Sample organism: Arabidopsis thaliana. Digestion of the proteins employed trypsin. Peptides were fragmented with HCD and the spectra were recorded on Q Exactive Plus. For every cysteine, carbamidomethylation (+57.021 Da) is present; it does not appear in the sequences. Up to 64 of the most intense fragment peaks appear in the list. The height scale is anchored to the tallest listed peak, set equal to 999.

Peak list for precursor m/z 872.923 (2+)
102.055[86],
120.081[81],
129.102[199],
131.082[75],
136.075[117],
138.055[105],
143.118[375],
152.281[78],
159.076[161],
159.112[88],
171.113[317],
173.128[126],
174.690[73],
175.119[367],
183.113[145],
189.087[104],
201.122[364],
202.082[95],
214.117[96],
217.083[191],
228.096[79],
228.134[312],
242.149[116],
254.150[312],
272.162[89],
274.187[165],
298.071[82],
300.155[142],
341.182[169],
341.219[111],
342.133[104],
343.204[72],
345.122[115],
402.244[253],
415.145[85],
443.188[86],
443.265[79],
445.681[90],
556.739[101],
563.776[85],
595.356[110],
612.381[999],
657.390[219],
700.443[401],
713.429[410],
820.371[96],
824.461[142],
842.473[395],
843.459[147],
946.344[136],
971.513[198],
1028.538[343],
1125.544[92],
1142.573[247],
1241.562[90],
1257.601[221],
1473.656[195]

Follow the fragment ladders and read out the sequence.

From precursor m/z 872.923 and charge 2+, the neutral mass comes to 1743.831 Da.

y ions, from the C-terminus, starting at water plus a proton (19.018):
y1 175.119: +156.101 = R
y2 274.187: +99.068 = V
y3 402.244: +128.057 = Q
y5 612.381: +210.137 = a gap, perhaps L/I + P
y6 713.429: +101.048 = T
y7 842.473: +129.044 = E
y8 971.513: +129.040 = E
y9 1028.538: +57.025 = G
y10 1142.573: +114.035 = N
y11 1257.601: +115.028 = D
y13 1473.656: +216.055 = a gap, perhaps D + T, or E + S
Spacing between the final y ion and MH+: 271.18 = residues not identified by this step

The b series goes from the N-terminus, and its starting value is a proton (1.007):
b2 159.076: +158.069 = a gap, perhaps A + S, or G + T
b3 272.162: +113.086 = L/I

Together the steps give {158.069}L{216.055}DNGEET{210.137}QVR, with each open stretch written as its mass. L is written for L/I.

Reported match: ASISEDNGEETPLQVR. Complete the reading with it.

AS accounts for the 158.069 gap (calc. 158.069).
SE accounts for the 216.055 gap (calc. 216.075).
PL accounts for the 210.137 gap (calc. 210.137).
Whole peptide: calculated 1743.828 Da, measured 1743.831.

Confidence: very strong
Peaks accounted for: immonium E = 102.06; a2 = 131.08; b2 = 159.08; int. SI-28 = 173.13; y1 = 175.12; int. SI-18 = 183.11; int. SE-28 = 189.09; int. SI = 201.12; int. SE = 217.08; int. QV = 228.13; int. LQ = 242.15; b3-18 = 254.15; b3 = 272.16; y2 = 274.19; b4-18 = 341.18; int. LQV = 341.22; y3 = 402.24; y5-17 = 595.36; y5 = 612.38; y6 = 713.43; y7-18 = 824.46; y7 = 842.47; y8 = 971.51; y9 = 1028.54; y10-17 = 1125.54; y10 = 1142.57; y11 = 1257.60; y13 = 1473.66